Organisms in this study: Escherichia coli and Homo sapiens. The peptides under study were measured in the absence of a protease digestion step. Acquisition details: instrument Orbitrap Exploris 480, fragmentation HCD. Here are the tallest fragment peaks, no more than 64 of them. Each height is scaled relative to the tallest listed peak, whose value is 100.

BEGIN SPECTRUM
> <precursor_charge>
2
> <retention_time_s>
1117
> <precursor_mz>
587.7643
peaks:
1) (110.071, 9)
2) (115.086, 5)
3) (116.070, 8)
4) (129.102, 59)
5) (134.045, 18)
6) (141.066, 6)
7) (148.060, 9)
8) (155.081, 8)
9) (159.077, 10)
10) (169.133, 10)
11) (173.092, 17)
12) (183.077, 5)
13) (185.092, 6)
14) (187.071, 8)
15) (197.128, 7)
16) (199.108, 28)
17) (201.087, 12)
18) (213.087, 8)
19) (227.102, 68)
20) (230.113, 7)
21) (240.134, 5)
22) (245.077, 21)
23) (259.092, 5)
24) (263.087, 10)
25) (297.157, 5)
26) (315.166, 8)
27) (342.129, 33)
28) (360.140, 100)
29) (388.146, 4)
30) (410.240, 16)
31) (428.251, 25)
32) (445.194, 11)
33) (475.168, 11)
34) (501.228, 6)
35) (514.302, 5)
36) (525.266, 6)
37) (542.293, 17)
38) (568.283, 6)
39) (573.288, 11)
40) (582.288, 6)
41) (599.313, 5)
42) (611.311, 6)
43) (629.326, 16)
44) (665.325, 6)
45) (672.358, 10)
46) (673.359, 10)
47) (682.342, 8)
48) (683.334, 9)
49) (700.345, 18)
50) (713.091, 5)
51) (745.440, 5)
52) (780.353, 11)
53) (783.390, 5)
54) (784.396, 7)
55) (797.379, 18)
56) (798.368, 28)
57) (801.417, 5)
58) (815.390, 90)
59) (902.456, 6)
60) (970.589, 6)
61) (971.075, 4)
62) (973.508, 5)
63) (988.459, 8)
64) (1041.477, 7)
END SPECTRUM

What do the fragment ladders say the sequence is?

Converting the precursor at m/z 587.7643 (2+) to neutral mass gives 1173.514 Da.

The y series goes from the C-terminus, and its starting value is water plus a proton (19.018):
y1 134.045: +115.027 = D
y2 263.087: +129.042 = E
y3 360.140: +97.053 = P
y4 475.168: +115.028 = D
y ion 988.459: +513.291 = a gap, not read here
MH+ exceeds the last y ion by 186.06, corresponding to a gap consistent with W, or A + D, or E + G

b series, read from the N-terminus, beginning at a proton (1.007):
b ion 187.071: +186.064 = a gap consistent with W, or A + D, or E + G
b ion 315.166: +128.095 = K
b ion 428.251: +113.085 = L/I
b ion 542.293: +114.042 = N
b ion 599.313: +57.020 = G
b ion 815.390: +216.077 = a gap consistent with C + L/I, or D + T, or E + S
b ion 1041.477: +226.087 = a gap consistent with E + P
From the final b ion to the whole peptide (MH+ minus water): 115.03 = D

Between the cleavages of b 599.313 and y 475.168, by the precursor mass: 101.05 = T

These singly charged ions give only part of the sequence: [186.064]KLNGTDPED. L is written for L/I.

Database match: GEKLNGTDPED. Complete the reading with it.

- GE: calculated 186.064, observed 186.064
Peptide mass: 1173.515 Da (calculated).

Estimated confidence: 0.99
Marked peaks: y1 at 134.045, a2 at 159.077, int. DP-28 at 185.092, b2 at 187.071, int. PE-28 at 199.108, int. DP at 213.087, int. PE at 227.102, y2-18 at 245.077, y2 at 263.087, b3-18 at 297.157, b3 at 315.166, y3-18 at 342.129, y3 at 360.140, int. NGTD at 388.146, b4-18 at 410.240, b4 at 428.251, y4 at 475.168, a5 at 514.302, b5-17 at 525.266, b5 at 542.293, b6-17 at 582.288, b6 at 599.313, b7-17 at 683.334, b8-18 at 797.379, b8-17 at 798.368, b8 at 815.390, y9 at 988.459, b10 at 1041.477